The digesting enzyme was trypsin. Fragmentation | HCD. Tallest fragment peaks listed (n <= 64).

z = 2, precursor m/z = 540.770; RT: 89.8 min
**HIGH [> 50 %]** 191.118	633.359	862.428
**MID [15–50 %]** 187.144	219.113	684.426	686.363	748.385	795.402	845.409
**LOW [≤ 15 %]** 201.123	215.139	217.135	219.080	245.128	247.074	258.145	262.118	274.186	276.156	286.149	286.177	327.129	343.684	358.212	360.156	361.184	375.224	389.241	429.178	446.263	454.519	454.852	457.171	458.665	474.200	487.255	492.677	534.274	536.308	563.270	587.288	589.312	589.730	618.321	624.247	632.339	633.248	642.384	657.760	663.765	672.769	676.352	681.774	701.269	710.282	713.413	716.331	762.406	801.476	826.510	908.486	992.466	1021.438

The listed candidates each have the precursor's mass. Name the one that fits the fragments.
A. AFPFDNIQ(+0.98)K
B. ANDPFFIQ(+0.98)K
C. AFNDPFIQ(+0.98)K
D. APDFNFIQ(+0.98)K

C

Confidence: confident, 99%
Identified fragments: a2 = 191.118; int PF-CO = 217.135; b2 = 219.113; int PF = 245.128; y2-H2O = 258.145; int FN = 262.118; y2 = 276.156; int NDP = 327.129; int PFI = 358.212; int DPF = 360.156; y3 = 389.241; int FNDP = 474.200; int PFIQ(+0.98) = 487.255; y4 = 536.308; y5 = 633.359; y6 = 748.385; y7-NH3 = 845.409; y7 = 862.428; y8-NH3 = 992.466